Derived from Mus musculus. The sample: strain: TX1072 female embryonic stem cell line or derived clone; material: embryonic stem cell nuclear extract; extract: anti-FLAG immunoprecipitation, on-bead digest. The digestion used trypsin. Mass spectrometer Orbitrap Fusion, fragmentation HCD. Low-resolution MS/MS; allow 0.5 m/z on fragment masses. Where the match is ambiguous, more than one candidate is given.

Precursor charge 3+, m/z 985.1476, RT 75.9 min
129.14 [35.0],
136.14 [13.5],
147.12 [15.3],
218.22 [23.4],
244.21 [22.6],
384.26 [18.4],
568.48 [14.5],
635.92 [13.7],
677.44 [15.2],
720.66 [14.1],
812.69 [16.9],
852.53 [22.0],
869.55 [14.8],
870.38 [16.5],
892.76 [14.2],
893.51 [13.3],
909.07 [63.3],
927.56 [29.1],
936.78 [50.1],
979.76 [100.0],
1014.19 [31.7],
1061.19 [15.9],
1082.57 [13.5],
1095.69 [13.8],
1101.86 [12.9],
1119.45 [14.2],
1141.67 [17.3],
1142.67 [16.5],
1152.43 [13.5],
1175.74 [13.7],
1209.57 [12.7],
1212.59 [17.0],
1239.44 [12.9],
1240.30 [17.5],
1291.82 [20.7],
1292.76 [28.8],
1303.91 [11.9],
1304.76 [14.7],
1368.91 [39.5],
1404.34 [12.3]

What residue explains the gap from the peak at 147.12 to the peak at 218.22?
The match is alanine (A): gap 71.10, residue mass 71.04.

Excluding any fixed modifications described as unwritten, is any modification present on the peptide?
No.

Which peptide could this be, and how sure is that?
NDANRLQDTIAKVEDEYRAFQEEAK
Chance of being right: 0.99
Not ruled out: -

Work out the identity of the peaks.
  129.14 y1-H2O
  136.14 imm. Y
  147.12 y1
  218.22 y2
  635.92 y10(2+)
  720.66 b13(2+)
  909.07 y23(3+)
  927.56 b8
  936.78 b24(3+)
  1014.19 y17(2+)
  1141.67 y9 or b10
  1175.74 b20(2+)
  1212.59 b11
  1368.91 b23(2+)
  1404.34 b24(2+)